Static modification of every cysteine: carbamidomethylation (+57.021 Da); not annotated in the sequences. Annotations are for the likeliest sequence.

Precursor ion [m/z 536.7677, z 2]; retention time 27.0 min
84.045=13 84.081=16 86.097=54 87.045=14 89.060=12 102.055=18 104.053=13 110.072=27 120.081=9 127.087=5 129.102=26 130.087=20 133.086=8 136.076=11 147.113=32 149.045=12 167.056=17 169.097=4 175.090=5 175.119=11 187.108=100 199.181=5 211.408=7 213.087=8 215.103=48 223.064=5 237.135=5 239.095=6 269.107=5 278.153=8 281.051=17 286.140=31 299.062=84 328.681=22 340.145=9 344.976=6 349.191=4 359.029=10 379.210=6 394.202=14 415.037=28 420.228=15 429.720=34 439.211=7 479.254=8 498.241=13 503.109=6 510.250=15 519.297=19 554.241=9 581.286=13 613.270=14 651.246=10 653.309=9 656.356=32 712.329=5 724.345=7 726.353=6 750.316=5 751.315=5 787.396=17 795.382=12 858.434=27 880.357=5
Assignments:
y1	147.113
y2	278.153
y3	349.191
y4	420.228
y5	519.297
y6	656.356
y6++	328.681
y7	787.396
y7++	394.202
y8	858.434
y8++	429.720
y9++	479.254
b2	215.103
b3	286.140
b5	554.241
b6	653.309
b7	724.345
b8	795.382
y1-H2O	129.102
y1-NH3	130.087
a2	187.108
internal-HV	237.135
internal-MH	269.107
internal-AMH	340.145
internal-HVAA	379.210
internal-VAMH	439.211
Imm-K-NH3	84.081
Imm-M	104.053
Imm-H	110.072
Candidates, best first:
1. DVAMHVAAMK [0.99]
Formula: C45H77N13O13S2; Calculated mass: 1071.5205 Da; Share of listed intensity explained: 56%; Bonds covered: 9 of 9; Protein: Elongation factor Ts (tsf, Q0KA17); Residues: 174-183; Neutral mass: 1071.521 Da

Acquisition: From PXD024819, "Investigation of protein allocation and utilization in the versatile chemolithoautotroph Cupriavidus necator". Organism: Cupriavidus necator H16. Conditions of this sample: strain: H16 (DSM 428); genome: GCA_000009285.2; material: whole cells; setting: chemostat steady state; medium: minimal medium, ammonium limitation (fructose carbon source); dilution rate: 0.25 per hour. Enzyme used for proteolysis: trypsin. Instrument: Q Exactive HF; fragmentation: HCD.